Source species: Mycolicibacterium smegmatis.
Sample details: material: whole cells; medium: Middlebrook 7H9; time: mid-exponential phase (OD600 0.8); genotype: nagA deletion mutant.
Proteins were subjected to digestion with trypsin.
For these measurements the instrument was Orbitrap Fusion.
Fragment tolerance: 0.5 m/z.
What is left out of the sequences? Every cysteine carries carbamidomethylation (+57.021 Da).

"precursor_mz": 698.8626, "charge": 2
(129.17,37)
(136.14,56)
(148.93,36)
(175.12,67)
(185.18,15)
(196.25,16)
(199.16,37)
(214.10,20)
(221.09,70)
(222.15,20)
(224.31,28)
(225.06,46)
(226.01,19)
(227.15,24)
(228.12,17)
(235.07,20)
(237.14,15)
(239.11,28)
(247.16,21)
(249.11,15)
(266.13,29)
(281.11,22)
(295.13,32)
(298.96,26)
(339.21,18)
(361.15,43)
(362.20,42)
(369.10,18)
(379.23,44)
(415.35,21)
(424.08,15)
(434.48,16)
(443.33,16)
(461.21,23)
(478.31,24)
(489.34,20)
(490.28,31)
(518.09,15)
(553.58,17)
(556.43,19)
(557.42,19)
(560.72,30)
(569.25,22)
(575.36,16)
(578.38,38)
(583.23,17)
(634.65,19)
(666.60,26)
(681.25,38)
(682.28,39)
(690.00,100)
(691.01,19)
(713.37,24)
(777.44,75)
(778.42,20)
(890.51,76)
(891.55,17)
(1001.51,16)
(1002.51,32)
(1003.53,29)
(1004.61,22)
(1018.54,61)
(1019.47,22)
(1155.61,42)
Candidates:
* QLHQLGLESSER	near certain
Modifications: none; Molecular formula: C58H97N19O21; Calculated monoisotopic mass: 1395.7106 Da; Observed mass: 1395.711 Da; Order not shown by the fragments: Q1-L2, L7-E8, S9-E11
Explained peaks:
690.00,precursor-H2O 2+
890.51,y8
777.44,y7
175.12,y1
1018.54,y9
225.06,b2-NH3
379.23,b3
361.15,b3-H2O or y6 2+
1155.61,y10
578.38,y10 2+
490.28,b4-NH3
478.31,y4
461.21,y4-NH3
1019.47,y9 iso1
778.42,y7 iso1
214.10,a2
489.34,b4-H2O
339.21,b6 2+
891.55,y8 iso1
1001.51,y9-NH3